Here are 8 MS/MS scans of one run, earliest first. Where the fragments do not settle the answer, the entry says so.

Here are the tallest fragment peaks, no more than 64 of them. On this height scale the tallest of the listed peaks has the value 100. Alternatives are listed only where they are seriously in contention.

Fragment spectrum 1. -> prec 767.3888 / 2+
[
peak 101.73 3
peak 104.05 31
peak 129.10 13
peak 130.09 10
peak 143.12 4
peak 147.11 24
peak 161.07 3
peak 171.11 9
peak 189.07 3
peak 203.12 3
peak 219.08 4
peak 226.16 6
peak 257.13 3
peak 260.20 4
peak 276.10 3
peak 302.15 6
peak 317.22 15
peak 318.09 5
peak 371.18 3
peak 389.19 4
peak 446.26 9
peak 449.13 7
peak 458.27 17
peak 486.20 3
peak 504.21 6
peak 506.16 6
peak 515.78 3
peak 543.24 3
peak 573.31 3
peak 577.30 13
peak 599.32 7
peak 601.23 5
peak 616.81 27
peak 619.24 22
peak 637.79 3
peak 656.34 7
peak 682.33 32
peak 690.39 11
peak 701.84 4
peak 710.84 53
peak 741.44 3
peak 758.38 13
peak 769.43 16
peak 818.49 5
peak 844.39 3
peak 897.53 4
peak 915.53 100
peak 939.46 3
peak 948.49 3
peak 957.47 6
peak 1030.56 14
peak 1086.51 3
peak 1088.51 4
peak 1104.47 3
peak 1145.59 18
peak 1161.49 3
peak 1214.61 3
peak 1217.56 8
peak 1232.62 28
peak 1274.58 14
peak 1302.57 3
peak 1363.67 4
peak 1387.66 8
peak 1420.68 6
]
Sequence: LGMSDDPKLMEGIK (99%)
PTMs: none
Monoisotopic mass: 1532.7579 Da
Protein: DUF2853 domain-containing protein (Celly_2687, F0RAE1)
Position in protein: 67-80
Observed mass: 1532.763 Da
Stretches of unproven order: none
What each peak is:
- 104.05: immonium M
- 129.10: y1-18
- 130.09: y1-17
- 143.12: a2
- 147.11: y1
- 161.07: GM-28 internal
- 171.11: b2
- 189.07: GM internal
- 219.08: MS internal
- 226.16: PK internal
- 260.20: y2
- 276.10: GMS internal
- 302.15: b3
- 317.22: y3
- 318.09: SDD internal
- 371.18: b4-18
- 389.19: b4
- 446.26: y4
- 449.13: MSDD internal
- 458.27: y8^2
- 486.20: b5-18
- 504.21: b5
- 515.78: y9^2
- 577.30: y5
- 599.32: PKLME internal
- 601.23: b6-18
- 616.81: y11^2
- 619.24: b6
- 637.79: b12^2
- 656.34: PKLMEG internal
- 682.33: y12^2
- 690.39: y6
- 701.84: y13-18^2
- 710.84: y13^2
- 758.38: parent-18^2
- 818.49: y7
- 844.39: b8
- 897.53: y8-18
- 915.53: y8
- 939.46: b9-18
- 957.47: b9
- 1030.56: y9
- 1088.51: b10
- 1145.59: y10
- 1214.61: y11-18
- 1217.56: b11
- 1232.62: y11
- 1274.58: b12
- 1363.67: y12
- 1387.66: b13
- 1420.68: y13

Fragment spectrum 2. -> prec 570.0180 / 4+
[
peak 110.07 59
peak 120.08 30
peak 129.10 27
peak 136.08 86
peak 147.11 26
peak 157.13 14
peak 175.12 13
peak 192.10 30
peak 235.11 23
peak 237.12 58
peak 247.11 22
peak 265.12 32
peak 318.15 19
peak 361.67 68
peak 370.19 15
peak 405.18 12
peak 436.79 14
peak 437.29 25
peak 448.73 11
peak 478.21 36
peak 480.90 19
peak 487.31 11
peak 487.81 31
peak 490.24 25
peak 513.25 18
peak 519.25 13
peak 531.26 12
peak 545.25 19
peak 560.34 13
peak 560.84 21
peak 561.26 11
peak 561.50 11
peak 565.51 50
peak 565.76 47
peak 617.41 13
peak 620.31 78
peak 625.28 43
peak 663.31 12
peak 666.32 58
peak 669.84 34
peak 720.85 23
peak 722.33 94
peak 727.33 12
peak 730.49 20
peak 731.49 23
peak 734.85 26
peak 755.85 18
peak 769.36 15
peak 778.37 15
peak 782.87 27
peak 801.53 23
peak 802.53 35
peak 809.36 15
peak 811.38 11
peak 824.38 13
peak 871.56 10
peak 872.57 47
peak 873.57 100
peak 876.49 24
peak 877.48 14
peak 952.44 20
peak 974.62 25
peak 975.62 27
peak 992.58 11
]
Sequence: YRNWFGQHLEHSPFC[+71.0371]ER (90%)
Protein: Homogentisate 12-dioxygenase (Celly_0865, F0RD10)
Position in protein: 183-199
Observed mass: 2276.043 Da
What each peak is:
- 110.07: immonium H
- 120.08: immonium F
- 136.08: immonium Y
- 175.12: y1
- 361.67: y5^2
- 405.18: y6^2
- 478.21: y3
- 490.24: b11^3
- 519.25: b12^3
- 545.25: b8^2
- 565.51: parent-18^4
- 565.76: parent-17^4
- 625.28: y4
- 663.31: y10^2
- 666.32: b10^2
- 722.33: y5
- 727.33: y11^2
- 734.85: b11^2
- 755.85: y12^2
- 769.36: b12-18^2
- 778.37: b12^2
- 809.36: y6
- 824.38: b6
- 952.44: b7

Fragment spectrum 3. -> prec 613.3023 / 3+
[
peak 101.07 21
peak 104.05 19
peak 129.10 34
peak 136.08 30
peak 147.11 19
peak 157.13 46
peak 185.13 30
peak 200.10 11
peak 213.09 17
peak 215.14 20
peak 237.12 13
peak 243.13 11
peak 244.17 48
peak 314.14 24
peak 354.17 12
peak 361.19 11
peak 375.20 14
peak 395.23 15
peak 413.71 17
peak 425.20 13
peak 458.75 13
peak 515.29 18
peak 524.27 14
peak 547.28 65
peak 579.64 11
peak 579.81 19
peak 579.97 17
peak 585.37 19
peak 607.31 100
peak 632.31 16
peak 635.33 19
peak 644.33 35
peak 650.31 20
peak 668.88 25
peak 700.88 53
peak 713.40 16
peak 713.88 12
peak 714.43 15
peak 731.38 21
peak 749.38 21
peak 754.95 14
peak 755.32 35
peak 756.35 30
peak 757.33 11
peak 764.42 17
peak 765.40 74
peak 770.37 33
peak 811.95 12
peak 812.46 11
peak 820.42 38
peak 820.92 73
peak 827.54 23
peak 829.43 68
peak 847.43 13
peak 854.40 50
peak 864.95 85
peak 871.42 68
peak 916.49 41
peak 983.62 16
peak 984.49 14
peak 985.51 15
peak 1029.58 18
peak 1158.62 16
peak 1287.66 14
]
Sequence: MGVHVGC[+71.0371]VITYPDTFK (90%)
Protein: Cellulase (Celly_0304, F0RHN0)
Position in protein: 155-170
Observed mass: 1836.885 Da
What each peak is:
- 104.05: immonium M
- 129.10: y1-18
- 136.08: immonium Y
- 147.11: y1
- 314.14: PDT internal
- 395.23: y3
- 425.20: b4
- 524.27: b5
- 607.31: y5
- 770.37: y6
- 854.40: b8
- 871.42: y7

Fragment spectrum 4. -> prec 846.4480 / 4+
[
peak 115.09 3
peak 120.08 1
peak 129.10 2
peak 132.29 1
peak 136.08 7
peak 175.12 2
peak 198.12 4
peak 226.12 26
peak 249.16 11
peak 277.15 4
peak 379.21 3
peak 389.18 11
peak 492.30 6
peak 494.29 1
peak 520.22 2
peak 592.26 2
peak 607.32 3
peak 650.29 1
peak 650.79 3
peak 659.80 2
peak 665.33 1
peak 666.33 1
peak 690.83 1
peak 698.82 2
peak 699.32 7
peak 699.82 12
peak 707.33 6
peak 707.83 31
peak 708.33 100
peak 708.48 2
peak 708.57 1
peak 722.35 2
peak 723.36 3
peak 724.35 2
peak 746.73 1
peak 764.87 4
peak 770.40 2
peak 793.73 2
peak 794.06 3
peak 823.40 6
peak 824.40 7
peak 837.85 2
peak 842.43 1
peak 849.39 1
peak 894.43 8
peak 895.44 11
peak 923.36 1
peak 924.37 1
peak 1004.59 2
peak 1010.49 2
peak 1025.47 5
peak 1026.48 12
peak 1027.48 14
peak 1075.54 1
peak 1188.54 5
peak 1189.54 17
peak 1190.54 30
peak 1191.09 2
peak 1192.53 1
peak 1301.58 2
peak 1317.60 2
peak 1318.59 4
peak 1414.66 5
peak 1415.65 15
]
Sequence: AGLLHDIGKVPNTEVEVETPHAILGMQWAEK (60%)
Observed mass: 3381.763 Da
What each peak is:
- 129.10: y1-18
- 492.30: b5
- 494.29: b10-17^2
- 607.32: b6
- 723.36: y19^3
- 793.73: y21^3
- 794.06: y21^3+i
- 849.39: y7
- 1004.59: b10
- 1075.54: y19-18^2
Probably co-isolated: YLPQYMATDDIGFR/2 at m/z 845.40, with y1 175.12, b2 277.15, y3 379.21, b5 665.33, y6 722.35, y7 823.40, y8 894.43, y9 1025.47, y10 1188.54

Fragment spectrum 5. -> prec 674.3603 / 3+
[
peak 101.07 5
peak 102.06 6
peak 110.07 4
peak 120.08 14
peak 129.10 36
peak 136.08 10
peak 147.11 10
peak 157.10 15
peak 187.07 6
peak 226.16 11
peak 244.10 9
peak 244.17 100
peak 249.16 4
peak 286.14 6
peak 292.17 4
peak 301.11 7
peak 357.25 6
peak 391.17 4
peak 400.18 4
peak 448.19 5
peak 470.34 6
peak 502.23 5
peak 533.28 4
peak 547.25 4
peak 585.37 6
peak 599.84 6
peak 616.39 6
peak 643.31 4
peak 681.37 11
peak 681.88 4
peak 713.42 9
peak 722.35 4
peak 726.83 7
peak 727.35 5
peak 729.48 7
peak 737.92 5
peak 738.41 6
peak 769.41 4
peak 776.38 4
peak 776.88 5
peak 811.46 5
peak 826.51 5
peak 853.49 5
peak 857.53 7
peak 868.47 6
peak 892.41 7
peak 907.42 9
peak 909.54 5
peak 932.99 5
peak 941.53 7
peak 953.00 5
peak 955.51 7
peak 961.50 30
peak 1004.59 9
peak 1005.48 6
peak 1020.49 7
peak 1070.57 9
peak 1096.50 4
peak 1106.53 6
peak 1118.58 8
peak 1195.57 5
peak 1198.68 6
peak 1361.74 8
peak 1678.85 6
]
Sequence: VGENFLYKEDIQDLIPK (99%)
PTMs: none
Monoisotopic mass: 2020.0517 Da
Protein: Peptidyl-prolyl cis-trans isomerase (Celly_0469, F0R9I2)
Position in protein: 43-59
Observed mass: 2020.059 Da
Stretches of unproven order: none
What each peak is:
- 101.07: immonium Q
- 102.06: immonium E
- 120.08: immonium F
- 129.10: a2
- 136.08: immonium Y
- 147.11: y1
- 157.10: b2
- 187.07: GE internal
- 226.16: y2-18
- 244.17: y2
- 286.14: b3
- 292.17: YK internal
- 301.11: GEN internal
- 357.25: y3
- 391.17: ENF internal
- 400.18: b4
- 448.19: GENF internal
- 470.34: y4
- 547.25: b5
- 585.37: y5
- 599.84: y10^2
- 643.31: b6-17
- 681.37: y11^2
- 713.42: y6
- 737.92: y12^2
- 776.38: b13^2
- 776.88: b13^2+i
- 811.46: y13^2
- 826.51: y7
- 868.47: y14^2
- 932.99: y15^2
- 941.53: y8
- 953.00: y16-17^2
- 961.50: y16^2
- 1070.57: y9
- 1195.57: b10
- 1198.68: y10
- 1361.74: y11

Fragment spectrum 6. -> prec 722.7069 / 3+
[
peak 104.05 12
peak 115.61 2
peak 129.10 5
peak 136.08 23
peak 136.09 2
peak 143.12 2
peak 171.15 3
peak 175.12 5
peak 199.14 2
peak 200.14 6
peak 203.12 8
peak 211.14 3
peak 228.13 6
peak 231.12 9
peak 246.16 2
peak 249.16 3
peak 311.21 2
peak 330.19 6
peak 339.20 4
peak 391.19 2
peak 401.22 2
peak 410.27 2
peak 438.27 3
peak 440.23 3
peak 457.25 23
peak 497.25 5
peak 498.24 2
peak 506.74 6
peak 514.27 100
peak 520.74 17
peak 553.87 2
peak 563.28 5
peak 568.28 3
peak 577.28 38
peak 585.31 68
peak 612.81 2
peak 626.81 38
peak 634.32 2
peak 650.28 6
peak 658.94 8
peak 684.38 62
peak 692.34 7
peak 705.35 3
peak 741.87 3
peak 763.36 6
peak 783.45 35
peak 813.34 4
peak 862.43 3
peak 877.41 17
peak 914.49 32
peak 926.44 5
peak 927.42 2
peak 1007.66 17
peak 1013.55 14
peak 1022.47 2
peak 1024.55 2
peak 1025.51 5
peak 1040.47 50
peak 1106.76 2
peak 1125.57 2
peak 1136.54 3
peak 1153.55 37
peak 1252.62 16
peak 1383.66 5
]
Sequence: NLYKDAGDYIVMVVAGPNAR (99%)
PTMs: none
Monoisotopic mass: 2165.0939 Da
Protein: 3-hydroxyanthranilate 3,4-dioxygenase (nbaC, F0RFK7)
Position in protein: 28-47
Observed mass: 2165.099 Da
Stretches of unproven order: N1-L2, K4-D5, G7-D8, P17-N18
What each peak is:
- 104.05: immonium M
- 136.08: immonium Y
- 171.15: VV-28 internal
- 175.12: y1
- 199.14: VV internal
- 200.14: a2
- 203.12: VM-28 internal
- 228.13: b2
- 231.12: VM internal
- 246.16: y2
- 330.19: VMV internal
- 391.19: b3
- 401.22: MVVA internal
- 440.23: y4-17
- 457.25: y4
- 497.25: y5-17
- 514.27: y5
- 520.74: b9^2
- 568.28: y6-17
- 577.28: b10^2
- 585.31: y6
- 626.81: b11^2
- 634.32: b5
- 684.38: y7
- 692.34: b12^2
- 705.35: b6
- 741.87: b13^2
- 783.45: y8
- 877.41: b8
- 914.49: y9
- 1013.55: y10
- 1022.47: b9-18
- 1040.47: b9
- 1125.57: a10
- 1153.55: b10
- 1252.62: b11
- 1383.66: b12

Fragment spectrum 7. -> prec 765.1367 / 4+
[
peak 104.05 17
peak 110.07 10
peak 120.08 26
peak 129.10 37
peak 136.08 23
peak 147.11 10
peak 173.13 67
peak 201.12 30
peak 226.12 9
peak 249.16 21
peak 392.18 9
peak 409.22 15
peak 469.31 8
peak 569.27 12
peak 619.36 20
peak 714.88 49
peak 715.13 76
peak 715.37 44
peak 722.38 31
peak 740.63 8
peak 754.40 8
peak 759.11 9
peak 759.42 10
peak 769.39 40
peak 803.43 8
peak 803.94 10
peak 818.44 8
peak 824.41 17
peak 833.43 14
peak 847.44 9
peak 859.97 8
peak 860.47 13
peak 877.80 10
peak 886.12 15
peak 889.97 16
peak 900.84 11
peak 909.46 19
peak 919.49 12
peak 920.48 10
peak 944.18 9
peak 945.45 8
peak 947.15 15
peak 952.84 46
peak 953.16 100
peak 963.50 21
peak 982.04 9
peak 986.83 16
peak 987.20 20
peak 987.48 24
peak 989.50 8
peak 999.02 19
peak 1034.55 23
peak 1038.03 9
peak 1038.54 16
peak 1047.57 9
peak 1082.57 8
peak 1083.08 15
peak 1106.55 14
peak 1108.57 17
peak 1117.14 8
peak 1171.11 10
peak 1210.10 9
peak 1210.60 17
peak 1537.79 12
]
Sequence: VTMADSIKHFTGFDITGKTEAEIFEAAK (90%)
PTMs: none
Monoisotopic mass: 3056.5165 Da
Protein: Lysine--tRNA ligase (lysS, F0RBA9)
Position in protein: 321-348
Observed mass: 3056.518 Da
Stretches of unproven order: A4-D5, I7-K8, F10-D14, I15-K18, T19-A27
What each peak is:
- 104.05: immonium M
- 110.07: immonium H
- 120.08: immonium F
- 129.10: y1-18
- 147.11: y1
- 173.13: a2
- 201.12: b2
- 754.40: y14^2
- 818.44: y22^3
- 847.44: y23^3
- 860.47: y8-18
- 909.46: y25^3
- 986.83: y27^3
- 989.50: y9-18
- 1038.03: y19^2
- 1038.54: y19^2+i
- 1106.55: y20^2
- 1108.57: y10

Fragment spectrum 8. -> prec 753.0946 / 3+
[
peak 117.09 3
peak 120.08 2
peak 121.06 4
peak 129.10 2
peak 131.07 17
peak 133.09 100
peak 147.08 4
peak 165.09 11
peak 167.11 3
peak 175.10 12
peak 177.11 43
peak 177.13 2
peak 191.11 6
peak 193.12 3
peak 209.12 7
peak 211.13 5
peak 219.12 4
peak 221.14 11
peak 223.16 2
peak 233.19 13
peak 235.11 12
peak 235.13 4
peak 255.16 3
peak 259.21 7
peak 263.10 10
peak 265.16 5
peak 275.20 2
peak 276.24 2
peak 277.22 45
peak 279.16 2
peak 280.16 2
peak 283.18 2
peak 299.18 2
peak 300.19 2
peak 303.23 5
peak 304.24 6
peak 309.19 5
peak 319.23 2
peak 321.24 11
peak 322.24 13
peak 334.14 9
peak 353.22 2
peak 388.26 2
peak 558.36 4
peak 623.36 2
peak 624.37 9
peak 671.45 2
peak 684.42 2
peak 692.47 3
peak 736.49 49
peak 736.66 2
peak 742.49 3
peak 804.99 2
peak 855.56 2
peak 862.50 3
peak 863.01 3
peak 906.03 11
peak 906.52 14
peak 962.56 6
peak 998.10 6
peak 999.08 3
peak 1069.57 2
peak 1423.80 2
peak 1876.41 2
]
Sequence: DFALSDQIRDQLLAIGIQLK (90%)
PTMs: none
Monoisotopic mass: 2256.2478 Da
Protein: Cysteine--tRNA ligase (cysS, F0RGD0)
Position in protein: 464-483
Observed mass: 2256.262 Da
Stretches of unproven order: D1-F2, Q7-I8, R9-L12, G16-I17, Q18-K20
What each peak is:
- 120.08: immonium F
- 129.10: y1-18
- 235.11: a2
- 263.10: b2
- 334.14: b3
- 388.26: y3
- 558.36: y5
- 671.45: y6
- 684.42: y12^2
- 742.49: y7
- 804.99: y14^2
- 855.56: y8
- 862.50: y15^2
- 906.03: y16^2
- 906.52: y16^2+i
- 962.56: y17^2
- 998.10: y18^2

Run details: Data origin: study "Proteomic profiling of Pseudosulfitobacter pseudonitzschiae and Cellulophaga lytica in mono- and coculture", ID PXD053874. The study's record names Cellulophaga lytica and Pseudosulfitobacter pseudonitzschiae. Sample details: material: cells from agar colonies; medium: RMAR agar (1.2% agar). The peptides result from digestion with trypsin. The spectra come from Orbitrap Exploris 480, and fragmentation was by HCD.